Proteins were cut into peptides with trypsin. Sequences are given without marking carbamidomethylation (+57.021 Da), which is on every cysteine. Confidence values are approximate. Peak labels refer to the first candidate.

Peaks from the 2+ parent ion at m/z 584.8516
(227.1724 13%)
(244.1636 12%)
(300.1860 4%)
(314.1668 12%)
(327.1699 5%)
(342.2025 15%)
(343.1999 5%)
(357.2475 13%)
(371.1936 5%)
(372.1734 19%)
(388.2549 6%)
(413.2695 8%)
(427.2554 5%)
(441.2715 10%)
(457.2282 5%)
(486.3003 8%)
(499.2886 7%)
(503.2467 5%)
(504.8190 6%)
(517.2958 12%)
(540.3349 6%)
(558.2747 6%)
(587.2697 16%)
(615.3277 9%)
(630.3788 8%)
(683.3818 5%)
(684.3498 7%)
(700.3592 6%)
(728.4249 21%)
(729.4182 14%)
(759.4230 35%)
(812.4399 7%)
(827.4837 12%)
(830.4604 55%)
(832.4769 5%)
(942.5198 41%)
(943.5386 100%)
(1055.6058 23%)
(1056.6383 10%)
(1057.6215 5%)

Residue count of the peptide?
10 residues long.

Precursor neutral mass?
Neutral mass: 1167.689 Da; formula: (m/z − 1.00728) × 2.

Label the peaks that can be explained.
y2 = 244.1636; y3 = 357.2475; y4 = 486.3003; y5 = 615.3277; y6 = 728.4249; y7 = 827.4837; y8 = 942.5198; y9 = 1055.6058; b2 = 227.1724; b3 = 342.2025; b4 = 441.2715; b7 = 812.4399; LEE internal = 372.1734; DVLE internal = 457.2282

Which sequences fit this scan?
- ILDVLEEIPK (confidence 0.90)
Looks chimeric with: ILLAELEQLK (2+, m/z 585.36): y3 = 388.2549; y4 = 517.2958; y5 = 630.3788; y6 = 759.4230; y7 = 830.4604